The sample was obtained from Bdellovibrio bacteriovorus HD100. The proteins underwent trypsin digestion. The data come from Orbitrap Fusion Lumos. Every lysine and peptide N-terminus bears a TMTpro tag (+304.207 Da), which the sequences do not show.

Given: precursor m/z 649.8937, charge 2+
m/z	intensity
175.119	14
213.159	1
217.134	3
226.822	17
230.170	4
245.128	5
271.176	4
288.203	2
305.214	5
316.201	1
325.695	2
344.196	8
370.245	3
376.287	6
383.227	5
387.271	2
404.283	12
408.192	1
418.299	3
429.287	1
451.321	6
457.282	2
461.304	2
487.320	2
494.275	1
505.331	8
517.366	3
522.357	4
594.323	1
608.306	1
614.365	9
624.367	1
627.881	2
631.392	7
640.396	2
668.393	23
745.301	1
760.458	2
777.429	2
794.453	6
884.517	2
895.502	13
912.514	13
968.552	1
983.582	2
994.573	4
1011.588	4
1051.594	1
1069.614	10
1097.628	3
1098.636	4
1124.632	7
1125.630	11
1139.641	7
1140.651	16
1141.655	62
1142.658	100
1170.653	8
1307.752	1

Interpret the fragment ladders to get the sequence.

For the precursor at m/z 649.8937 in charge state 2+, the neutral mass is 1297.773 Da.

Starting from water plus a proton (19.018), the y series reads from the C-terminus:
y1 175.119: +156.101 = R
y2 288.203: +113.084 = L/I
y3 387.271: +99.068 = V
y5 631.392: +244.121 = a gap that may be F + P, or L/I + M (this step gives no order)
y6 794.453: +163.061 = Y
y7 895.502: +101.049 = T
How far from the last y ion to MH+? 403.28 = V with the terminal +304.21

b ladder, read from the N-terminal end, beginning with a proton (1.007):
b1 404.283: +403.276 = V with the terminal +304.21
b2 505.331: +101.048 = T
b3 668.393: +163.062 = Y
b5 912.514: +244.121 = a gap that may be F + P, or L/I + M (this step gives no order)
b6 1011.588: +99.074 = V
From: last b ion; to: whole peptide (MH+ - H2O); difference: 269.18 = a gap that may be L/I + R (this step gives no order)

Putting the steps together: VTY(244.121 Da)VLR. This is not a full sequence. L stands for leucine or isoleucine, which have the same mass.

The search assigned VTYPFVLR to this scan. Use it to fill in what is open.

244.121: PF, 244.121 by calculation
Its calculated mass is 1297.772 Da, and the precursor gives 1297.773.

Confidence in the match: 0.99
Explained peaks: {"175.12": "y1", "271.18": "y2-NH3", "288.20": "y2", "305.21": "cleaved tag", "316.20": "y5^2", "344.20": "internal PFV", "370.25": "y3-NH3", "376.29": "a1", "387.27": "y3", "404.28": "b1", "408.19": "internal YPF", "457.28": "internal PFVL", "487.32": "b2-H2O", "505.33": "b2", "614.37": "y5-NH3", "631.39": "y5", "640.40": "a3", "668.39": "b3", "777.43": "y6-NH3", "794.45": "y6", "884.52": "a5", "895.50": "y7", "912.51": "b5", "983.58": "a6", "1011.59": "b6"}